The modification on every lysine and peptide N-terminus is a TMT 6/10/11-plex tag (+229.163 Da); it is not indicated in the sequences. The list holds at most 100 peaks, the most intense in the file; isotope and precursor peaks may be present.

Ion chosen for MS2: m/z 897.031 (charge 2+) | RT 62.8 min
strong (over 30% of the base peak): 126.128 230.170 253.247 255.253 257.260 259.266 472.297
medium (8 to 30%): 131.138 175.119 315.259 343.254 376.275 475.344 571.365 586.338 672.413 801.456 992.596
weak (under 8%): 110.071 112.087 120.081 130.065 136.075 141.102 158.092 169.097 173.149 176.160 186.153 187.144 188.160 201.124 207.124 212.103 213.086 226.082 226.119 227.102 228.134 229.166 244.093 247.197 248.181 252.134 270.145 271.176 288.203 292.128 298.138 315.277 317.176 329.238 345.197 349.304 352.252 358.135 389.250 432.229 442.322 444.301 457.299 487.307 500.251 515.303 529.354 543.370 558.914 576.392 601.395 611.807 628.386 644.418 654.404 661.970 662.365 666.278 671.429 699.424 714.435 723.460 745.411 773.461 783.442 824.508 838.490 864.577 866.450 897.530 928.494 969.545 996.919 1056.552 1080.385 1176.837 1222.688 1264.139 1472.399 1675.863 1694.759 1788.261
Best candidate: IEVTEPATFTVK
Chance of being right: 99%
PTMs: only the fixed ones
Monoisotopic mass: 1792.0388 Da
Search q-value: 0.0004
Precursor neutral mass: 1792.047 Da
Residues whose order the peaks leave open: P6-A7
Ions assigned:
- y1, 376.275
- y2, 475.344
- y3, 576.392
- y4, 723.460
- y5, 824.508
- y7, 992.596
- y9, 1222.688
- b1, 343.254
- b2, 472.297
- b3, 571.365
- b4, 672.413
- b5, 801.456
- b7, 969.545
- b4-H2O, 654.404
- b5-H2O, 783.442
- a1, 315.259
- a2, 444.301
- a3, 543.370
- a4, 644.418
- a5, 773.461
- int PAT-H2O, 252.134
- int PAT, 270.145
- int EPA, 298.138
- imm F, 120.081
- tag ion, 230.170
- reporter ion, 126.128
- reporter ion, 131.138
Probably co-isolated: IENINDQYWTLR [z=2] - y1 175.119, y2 288.203, y3 389.250, b3 586.338, b4 699.424, y6 866.450, b6 928.494, b7 1056.552

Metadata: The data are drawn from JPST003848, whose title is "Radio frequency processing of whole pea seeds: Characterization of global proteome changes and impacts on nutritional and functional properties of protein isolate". Source species: Lathyrus oleraceus subsp. oleraceus. The sample: material: seed protein isolate. For digestion, trypsin was used. The instrument was Q Exactive.